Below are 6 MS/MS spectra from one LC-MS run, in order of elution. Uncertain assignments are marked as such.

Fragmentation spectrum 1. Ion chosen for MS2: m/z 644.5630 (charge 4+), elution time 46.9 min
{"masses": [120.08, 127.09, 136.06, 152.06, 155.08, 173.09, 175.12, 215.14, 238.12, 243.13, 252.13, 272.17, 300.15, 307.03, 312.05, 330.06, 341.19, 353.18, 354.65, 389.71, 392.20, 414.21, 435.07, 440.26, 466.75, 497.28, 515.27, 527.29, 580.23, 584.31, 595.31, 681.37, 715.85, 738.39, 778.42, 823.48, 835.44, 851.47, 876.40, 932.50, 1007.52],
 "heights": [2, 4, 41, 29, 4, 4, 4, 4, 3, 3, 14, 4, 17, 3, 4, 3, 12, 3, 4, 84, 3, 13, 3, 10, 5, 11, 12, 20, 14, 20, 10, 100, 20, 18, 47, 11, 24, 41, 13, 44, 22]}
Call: AADRLPNLSS[Phospho]PSAEGPPGPPSGPAPR, fair, 70%; or AADRLPNLS[Phospho]SPSAEGPPGPPSGPAPR, speculative, 20%; or AADRLPNLSSPS[Phospho]AEGPPGPPSGPAPR, speculative, 5%
Explained peaks for the leading candidate:
127.09 → int. GP-28
155.08 → int. GP
175.12 → y1
252.13 → int. GPP
272.17 → y2
341.19 → y7^2
389.71 → y8^2
414.21 → b4
440.26 → y4
466.75 → y10^2
497.28 → y5
515.27 → y11^2
527.29 → b5
584.31 → y6
681.37 → y7
738.39 → b7
778.42 → y8
823.48 → a8
835.44 → y9
851.47 → b8
932.50 → y10
1007.52 → b10-98

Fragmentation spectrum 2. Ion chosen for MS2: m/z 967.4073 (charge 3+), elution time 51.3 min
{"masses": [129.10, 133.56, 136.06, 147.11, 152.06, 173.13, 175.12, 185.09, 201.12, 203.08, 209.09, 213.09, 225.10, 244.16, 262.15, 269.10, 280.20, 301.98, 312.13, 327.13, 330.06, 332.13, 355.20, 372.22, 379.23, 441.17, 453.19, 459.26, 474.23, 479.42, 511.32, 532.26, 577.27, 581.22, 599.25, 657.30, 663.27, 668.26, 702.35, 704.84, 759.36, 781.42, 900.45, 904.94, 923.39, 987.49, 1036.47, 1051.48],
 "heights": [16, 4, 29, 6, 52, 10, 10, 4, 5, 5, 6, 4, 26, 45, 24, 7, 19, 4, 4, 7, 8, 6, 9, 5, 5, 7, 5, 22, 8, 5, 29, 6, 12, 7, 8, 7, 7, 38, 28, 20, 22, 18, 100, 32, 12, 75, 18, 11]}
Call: SHSESAS[Phospho]PSALSSS[Phospho]PNNLSPTGWSQPK, tentative, 60%; or SHSESAS[Phospho]PSALSS[Phospho]SPNNLSPTGWSQPK, speculative, 15%; or SHSESAS[Phospho]PSALS[Phospho]SSPNNLSPTGWSQPK, speculative, 10%; or SHSES[Phospho]ASPSALSSS[Phospho]PNNLSPTGWSQPK, speculative, 5%
Explained peaks for the leading candidate:
129.10 → y1-18
147.11 → y1
173.13 → int. LS-28
185.09 → int. PS
201.12 → int. LS
225.10 → b2
244.16 → y2
312.13 → b3
355.20 → y3-17
372.22 → y3
441.17 → b4
459.26 → y4
581.22 → b6-18
657.30 → int. PTGWSQ
668.26 → b7-98
702.35 → y6
704.84 → y13-17^2
900.45 → y8
923.39 → b10-98
987.49 → y9
1036.47 → b11-98

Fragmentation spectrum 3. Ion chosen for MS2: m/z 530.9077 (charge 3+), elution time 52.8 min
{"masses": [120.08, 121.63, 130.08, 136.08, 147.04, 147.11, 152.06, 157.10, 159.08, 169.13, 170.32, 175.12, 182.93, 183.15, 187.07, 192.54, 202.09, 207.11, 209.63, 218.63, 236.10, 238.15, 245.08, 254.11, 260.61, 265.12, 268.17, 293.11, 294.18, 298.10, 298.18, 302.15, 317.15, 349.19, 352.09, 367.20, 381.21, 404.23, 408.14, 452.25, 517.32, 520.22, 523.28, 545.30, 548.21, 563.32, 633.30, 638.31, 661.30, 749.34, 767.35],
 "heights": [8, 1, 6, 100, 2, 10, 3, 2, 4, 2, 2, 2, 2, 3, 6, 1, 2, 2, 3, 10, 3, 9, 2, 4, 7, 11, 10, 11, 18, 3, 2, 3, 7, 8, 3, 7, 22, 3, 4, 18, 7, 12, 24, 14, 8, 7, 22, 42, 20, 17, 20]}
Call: LPSS[Phospho]PVYEDAASFK, good, 90%; or LPS[Phospho]SPVYEDAASFK, speculative, 5%
Modifications: phosphorylation on S4; Formula: C69H104N15O26P; Calculated mass: 1589.7015 Da; Precursor mass error: -0.1 ppm; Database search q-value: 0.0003; Order not fixed by the main ion series: L1-S3, S4-V6
Explained peaks for the leading candidate:
120.08 → imm F
130.08 → y1-17
136.08 → imm Y
147.11 → y1
159.08 → int. AS
183.15 → a2
187.07 → int. DA
245.08 → int. ED
265.12 → int. YE-28
293.11 → int. YE
294.18 → y2
298.18 → b3
352.09 → int. PSS[Phospho]
367.20 → b4-98
381.21 → y3
408.14 → int. YED
452.25 → y4
523.28 → y5
548.21 → int. PSS[Phospho]PV
563.32 → b6-98
633.30 → a6
638.31 → y6
661.30 → b6
749.34 → y7-18
767.35 → y7

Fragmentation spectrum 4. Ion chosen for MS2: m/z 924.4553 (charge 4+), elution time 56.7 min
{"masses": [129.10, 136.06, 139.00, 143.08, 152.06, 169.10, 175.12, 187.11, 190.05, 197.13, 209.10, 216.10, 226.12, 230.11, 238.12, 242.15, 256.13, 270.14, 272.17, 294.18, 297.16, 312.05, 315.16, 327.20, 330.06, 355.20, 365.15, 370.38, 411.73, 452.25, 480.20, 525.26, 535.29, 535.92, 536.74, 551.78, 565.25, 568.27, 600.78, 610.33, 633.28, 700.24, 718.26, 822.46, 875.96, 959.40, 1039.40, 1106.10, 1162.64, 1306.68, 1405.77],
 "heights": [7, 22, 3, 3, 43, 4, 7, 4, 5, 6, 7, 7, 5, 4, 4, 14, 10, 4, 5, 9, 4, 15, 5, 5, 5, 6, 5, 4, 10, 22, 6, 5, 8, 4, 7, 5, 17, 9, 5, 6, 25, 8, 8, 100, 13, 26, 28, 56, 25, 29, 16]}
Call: AHSS[Phospho]PASLQLGAVSPGTLT[Phospho]PTGVVSGPAATPTAQHLR, tentative, 45%; or AHS[Phospho]SPASLQLGAVSPGTLT[Phospho]PTGVVSGPAATPTAQHLR, speculative, 15%; or AHSS[Phospho]PASLQLGAVSPGTLTPT[Phospho]GVVSGPAATPTAQHLR, speculative, 10%; or AHSS[Phospho]PASLQLGAVSPGT[Phospho]LTPTGVVSGPAATPTAQHLR, speculative, 5%
Explained peaks for the leading candidate:
143.08 → int. AA
169.10 → int. PA
175.12 → y1
187.11 → int. VS
209.10 → b2
226.12 → int. GPA
242.15 → int. LQ
256.13 → int. PAS
270.14 → int. ATP
297.16 → int. GPAA
315.16 → int. GAVS
355.20 → int. AVSP
365.15 → b4-98
411.73 → y7^2
480.20 → b9^2
536.74 → b10^2
551.78 → b12-98^2
565.25 → b11^2
600.78 → b12^2
610.33 → y12^2
700.24 → b7-18
718.26 → b7
822.46 → y7
959.40 → b9
1106.10 → y23-98^2
1162.64 → y11
1306.68 → y13
1405.77 → y14

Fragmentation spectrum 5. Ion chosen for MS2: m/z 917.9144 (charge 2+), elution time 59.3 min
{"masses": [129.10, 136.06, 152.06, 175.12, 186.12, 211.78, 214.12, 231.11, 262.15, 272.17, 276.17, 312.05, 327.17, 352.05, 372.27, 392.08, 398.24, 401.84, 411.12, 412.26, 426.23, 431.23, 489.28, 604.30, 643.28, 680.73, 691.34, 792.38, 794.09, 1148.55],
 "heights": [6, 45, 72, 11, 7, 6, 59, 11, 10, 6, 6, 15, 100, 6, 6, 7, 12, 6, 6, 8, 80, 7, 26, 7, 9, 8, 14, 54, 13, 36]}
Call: [Acetyl]-AVNVYST[Phospho]SVTSDNLSR, speculative, 35%; or [Acetyl]-AVNVYS[Phospho]TSVTSDNLSR, speculative, 30%; or [Acetyl]-AVNVYSTS[Phospho]VTSDNLSR, speculative, 30%
Explained peaks for the leading candidate:
175.12 → y1
186.12 → int. VN-28
214.12 → int. VN
262.15 → y2
327.17 → b3
398.24 → a4
426.23 → b4
489.28 → y4
604.30 → y5
691.34 → y6
792.38 → y7
1148.55 → y11-98

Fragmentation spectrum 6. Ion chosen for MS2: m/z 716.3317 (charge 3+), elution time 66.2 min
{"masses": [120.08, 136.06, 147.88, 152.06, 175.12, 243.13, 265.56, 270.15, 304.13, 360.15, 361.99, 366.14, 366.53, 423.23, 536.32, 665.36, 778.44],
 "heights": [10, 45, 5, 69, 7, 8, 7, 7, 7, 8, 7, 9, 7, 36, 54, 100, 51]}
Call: LSGQNAMGSQDS[Phospho]LLEITFR, tentative, 40%; or LSGQNAMGS[Phospho]QDSLLEITFR, speculative, 30%; or LS[Phospho]GQNAMGSQDSLLEITFR, speculative, 20%
Explained peaks for the leading candidate:
120.08 → imm F
175.12 → y1
243.13 → int. LE
423.23 → y3
536.32 → y4
665.36 → y5
778.44 → y6

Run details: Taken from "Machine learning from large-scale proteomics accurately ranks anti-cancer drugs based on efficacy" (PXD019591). Organism(s): Homo sapiens. Recorded for this sample: material: cancer cell line. The proteins underwent trypsin digestion. Spectra from Q Exactive Plus.